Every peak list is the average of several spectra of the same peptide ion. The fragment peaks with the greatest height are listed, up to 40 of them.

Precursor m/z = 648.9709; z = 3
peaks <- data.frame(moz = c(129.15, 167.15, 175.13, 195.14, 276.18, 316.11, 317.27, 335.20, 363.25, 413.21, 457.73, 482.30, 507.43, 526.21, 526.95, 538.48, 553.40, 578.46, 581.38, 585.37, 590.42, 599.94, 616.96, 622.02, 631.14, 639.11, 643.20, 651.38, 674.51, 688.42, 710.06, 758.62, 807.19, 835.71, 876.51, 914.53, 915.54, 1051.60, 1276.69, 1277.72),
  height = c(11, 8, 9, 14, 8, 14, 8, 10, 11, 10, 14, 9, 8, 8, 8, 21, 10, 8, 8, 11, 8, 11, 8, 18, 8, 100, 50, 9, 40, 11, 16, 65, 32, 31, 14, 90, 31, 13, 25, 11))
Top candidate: QM[+15.9949]GPPAAPGAHPENQEAAR (99%)
Chemical formula: C80H125N27O28S
Calculated monoisotopic mass: 1943.8908 Da
Cleavages seen: 11 of 18
Peaks accounted for:
b3^2+ 167.15
y1 175.13
b2 276.18
b3-NH3 316.11
b7^2+ 335.20
b4-NH3 413.21
y8^2+ 457.73
b11-H2O^2+ 507.43
y9^2+ 526.21
y16^3+ 538.48
y11^2+ 590.42
y12^2+ 639.11
parent-H2O^3+ 643.20
b7-H2O 651.38
y13^2+ 674.51
y6 688.42
y14^2+ 710.06
y15^2+ 758.62
y16^2+ 807.19
y17^2+ 835.71
b10-H2O 876.51
y8 914.53
y8 M+1 915.54
y9 1051.60
y12 1276.69
y12 M+1 1277.72

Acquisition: The sample was taken from Zea mays. Acquired with HCD fragmentation. MS2 resolution: low (0.5 m/z tolerance).